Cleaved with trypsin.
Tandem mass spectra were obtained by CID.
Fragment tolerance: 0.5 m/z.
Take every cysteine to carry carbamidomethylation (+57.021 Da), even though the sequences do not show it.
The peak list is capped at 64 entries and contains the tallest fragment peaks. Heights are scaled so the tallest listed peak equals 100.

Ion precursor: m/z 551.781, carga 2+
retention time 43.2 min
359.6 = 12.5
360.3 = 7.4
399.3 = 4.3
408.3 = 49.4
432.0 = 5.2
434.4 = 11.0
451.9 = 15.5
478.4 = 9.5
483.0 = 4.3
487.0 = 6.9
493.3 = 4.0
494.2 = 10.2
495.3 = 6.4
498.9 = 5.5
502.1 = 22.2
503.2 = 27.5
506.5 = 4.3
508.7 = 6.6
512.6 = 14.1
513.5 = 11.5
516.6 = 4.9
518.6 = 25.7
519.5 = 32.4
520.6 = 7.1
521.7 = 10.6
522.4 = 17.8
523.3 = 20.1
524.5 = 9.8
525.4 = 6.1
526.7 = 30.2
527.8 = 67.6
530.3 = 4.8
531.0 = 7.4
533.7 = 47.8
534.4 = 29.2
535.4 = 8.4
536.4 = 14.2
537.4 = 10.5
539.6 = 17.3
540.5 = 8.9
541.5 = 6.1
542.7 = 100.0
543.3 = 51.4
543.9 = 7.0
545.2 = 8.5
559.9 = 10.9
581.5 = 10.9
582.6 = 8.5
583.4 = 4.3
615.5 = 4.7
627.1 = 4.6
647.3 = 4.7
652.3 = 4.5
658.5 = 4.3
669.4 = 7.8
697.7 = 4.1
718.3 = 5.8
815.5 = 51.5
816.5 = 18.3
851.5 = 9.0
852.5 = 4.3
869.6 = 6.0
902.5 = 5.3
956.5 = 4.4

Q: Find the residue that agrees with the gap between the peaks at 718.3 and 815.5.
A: Difference 97.2, in line with proline (P) (residue mass 97.1).

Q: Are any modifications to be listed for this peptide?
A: Yes, the peptide has formylation on the N-terminus.

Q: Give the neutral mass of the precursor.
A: By the relation M = (m/z − 1.00728) × 2, M is 1101.547 Da.

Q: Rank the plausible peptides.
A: [Formyl]-TASPHFTVSK
Est. probability: 0.90

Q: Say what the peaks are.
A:
| m/z | ion |
|---|---|
| 434.4 | y(4)+ |
| 581.5 | y(5)+ |
| 718.3 | y(6)+ |
| 815.5 | y(7)+ |
| 408.3 | y(7)++ |
| 902.5 | y(8)+ |
| 451.9 | y(8)++ |
| 522.4 | b(5)+ |
| 669.4 | b(6)+ |
| 869.6 | b(8)+ |
| 851.5 | b(8)-H2O+ |
| 542.7 | parent-H2O++ |
| 816.5 | y(7)+ iso1 |
| 852.5 | b(8)-H2O+ iso1 |